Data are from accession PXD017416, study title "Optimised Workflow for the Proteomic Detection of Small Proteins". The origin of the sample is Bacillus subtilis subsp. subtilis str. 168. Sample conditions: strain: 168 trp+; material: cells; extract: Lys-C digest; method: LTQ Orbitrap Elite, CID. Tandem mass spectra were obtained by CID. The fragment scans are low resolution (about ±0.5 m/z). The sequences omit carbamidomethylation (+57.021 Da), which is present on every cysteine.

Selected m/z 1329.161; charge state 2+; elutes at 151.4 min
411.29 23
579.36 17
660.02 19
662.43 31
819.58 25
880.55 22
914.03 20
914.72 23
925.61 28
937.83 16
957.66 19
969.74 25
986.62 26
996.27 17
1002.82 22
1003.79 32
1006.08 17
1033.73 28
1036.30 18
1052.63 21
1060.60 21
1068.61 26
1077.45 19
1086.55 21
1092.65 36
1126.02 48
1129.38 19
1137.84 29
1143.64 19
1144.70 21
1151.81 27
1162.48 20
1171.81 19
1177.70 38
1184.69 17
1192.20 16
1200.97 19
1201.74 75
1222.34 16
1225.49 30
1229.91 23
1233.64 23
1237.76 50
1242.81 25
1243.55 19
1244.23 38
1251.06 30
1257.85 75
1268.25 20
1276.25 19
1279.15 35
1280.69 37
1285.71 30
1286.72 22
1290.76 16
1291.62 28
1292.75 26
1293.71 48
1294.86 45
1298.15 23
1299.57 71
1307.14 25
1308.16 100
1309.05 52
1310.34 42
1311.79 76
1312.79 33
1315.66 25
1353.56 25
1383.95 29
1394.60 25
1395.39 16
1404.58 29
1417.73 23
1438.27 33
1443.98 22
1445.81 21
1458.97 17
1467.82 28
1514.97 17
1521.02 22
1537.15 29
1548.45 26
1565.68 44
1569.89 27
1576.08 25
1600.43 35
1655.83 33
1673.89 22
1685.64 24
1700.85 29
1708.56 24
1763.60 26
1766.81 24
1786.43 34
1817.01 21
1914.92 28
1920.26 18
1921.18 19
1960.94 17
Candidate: (+43.01)-TIAVSDPETIELAIQTLKEENDNA [30%]; or none of these [70%]
Measured neutral mass: 2656.307 Da
Ions assigned: {"819.58": "y7", "1052.63": "b10-H2O", "1458.97": "y13", "1700.85": "y15"}